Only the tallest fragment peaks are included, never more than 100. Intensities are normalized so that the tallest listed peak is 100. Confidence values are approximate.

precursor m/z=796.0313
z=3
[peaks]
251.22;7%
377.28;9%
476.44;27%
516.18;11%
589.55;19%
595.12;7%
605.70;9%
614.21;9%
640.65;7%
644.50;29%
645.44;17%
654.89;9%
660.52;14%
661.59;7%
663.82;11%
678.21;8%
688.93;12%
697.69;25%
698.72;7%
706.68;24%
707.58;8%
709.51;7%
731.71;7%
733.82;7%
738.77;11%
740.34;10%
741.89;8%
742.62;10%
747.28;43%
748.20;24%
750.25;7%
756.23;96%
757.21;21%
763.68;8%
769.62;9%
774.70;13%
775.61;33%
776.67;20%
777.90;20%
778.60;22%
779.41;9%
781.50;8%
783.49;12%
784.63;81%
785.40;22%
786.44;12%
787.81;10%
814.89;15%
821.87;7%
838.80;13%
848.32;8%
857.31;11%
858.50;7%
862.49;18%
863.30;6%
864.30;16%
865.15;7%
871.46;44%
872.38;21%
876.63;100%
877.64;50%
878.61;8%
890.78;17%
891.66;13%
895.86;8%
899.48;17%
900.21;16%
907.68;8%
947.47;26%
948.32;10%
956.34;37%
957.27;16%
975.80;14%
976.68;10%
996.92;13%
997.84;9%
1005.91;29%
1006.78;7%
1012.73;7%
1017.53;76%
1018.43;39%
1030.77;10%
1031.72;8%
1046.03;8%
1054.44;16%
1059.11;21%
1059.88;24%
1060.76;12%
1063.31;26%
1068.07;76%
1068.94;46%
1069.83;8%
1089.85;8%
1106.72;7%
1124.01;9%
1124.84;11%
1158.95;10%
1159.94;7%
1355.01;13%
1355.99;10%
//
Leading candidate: QYESHVYSESSNVTDAIVDSR
ID confidence: high
Chemical formula: C100H152N28O40
Monoisotopic mass: 2385.0721 Da
Precursor error: +0.0 ppm
Explained intensity: 35%
Bond coverage: 12 of 20
Precursor neutral mass: 2385.072 Da
Stretches of unproven order: Q1-H5, S8-S11, S20-R21
Assigned peaks:
377.28  y3
476.44  y4
589.55  y5
660.52  y6
775.61  y7
876.63  y8
975.80  y9
1089.85  y10
740.34  y14(2+)
821.87  y15(2+)
871.46  y16(2+)
907.68  b7
706.68  b12(2+)
756.23  b13(2+)
864.30  b15(2+)
899.48  b16(2+)
956.34  b17(2+)
1005.91  b18(2+)
1063.31  b19(2+)
731.71  y14-H2O(2+)
640.65  b11-H2O(2+)
661.59  y6 13C
776.67  y7 13C
877.64  y8 13C
976.68  y9 13C

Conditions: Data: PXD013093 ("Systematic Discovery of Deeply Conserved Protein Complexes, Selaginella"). Sampled organism(s): Selaginella moellendorffii. Digestion of the proteins employed trypsin. Instrument for these spectra: Orbitrap Fusion Lumos. MS2 resolution: low (0.5 m/z tolerance).